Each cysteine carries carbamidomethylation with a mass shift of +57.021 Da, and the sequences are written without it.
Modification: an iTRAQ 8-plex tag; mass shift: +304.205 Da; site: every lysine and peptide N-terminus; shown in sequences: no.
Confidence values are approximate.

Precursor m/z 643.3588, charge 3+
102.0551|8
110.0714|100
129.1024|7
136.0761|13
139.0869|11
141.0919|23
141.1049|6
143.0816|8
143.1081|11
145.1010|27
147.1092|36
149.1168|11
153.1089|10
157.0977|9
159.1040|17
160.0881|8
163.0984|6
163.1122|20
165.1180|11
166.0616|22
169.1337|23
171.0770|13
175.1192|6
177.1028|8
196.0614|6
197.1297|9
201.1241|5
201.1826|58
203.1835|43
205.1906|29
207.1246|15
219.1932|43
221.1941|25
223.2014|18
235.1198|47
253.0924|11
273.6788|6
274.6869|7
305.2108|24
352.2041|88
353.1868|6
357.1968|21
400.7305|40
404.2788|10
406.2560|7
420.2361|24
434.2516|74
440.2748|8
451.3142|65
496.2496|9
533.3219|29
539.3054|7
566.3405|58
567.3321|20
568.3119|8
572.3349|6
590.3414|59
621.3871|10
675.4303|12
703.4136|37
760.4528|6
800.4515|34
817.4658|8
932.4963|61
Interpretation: EVGIGGDPVPHDK, firm
Modifications: only the fixed ones
Theoretical neutral mass: 1927.0624 Da
Protein: Regulatory factor X5 (RFX5, A0A452FEG4)
Residues whose order the peaks leave open: I4-G5, P8-V9
Matched peaks: imm(E) = 102.0551, imm(H) = 110.0714, internal-VG-CO = 129.1024, internal-VG = 157.0977, internal-PH-CO = 207.1246, internal-PH = 235.1198, internal-HD = 253.0924, tag ion = 305.2108, y3++ = 352.2041, y4++ = 400.7305, a1+ = 406.2560, b1+ = 434.2516, y1+ = 451.3142, b2+ = 533.3219, y2+ = 566.3405, b3-H2O+ = 572.3349, b3+ = 590.3414, b5+ = 760.4528, y4+ = 800.4515, b6+ = 817.4658, b7+ = 932.4963

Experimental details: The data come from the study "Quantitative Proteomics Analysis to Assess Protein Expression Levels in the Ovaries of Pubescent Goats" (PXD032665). The biological material was derived from Capra hircus. The sample: strain: Anhui white goat; material: ovary; itraq mix: prepubertal and pubertal ovaries. The proteins had been digested by trypsin. Spectrometer: Q Exactive HF.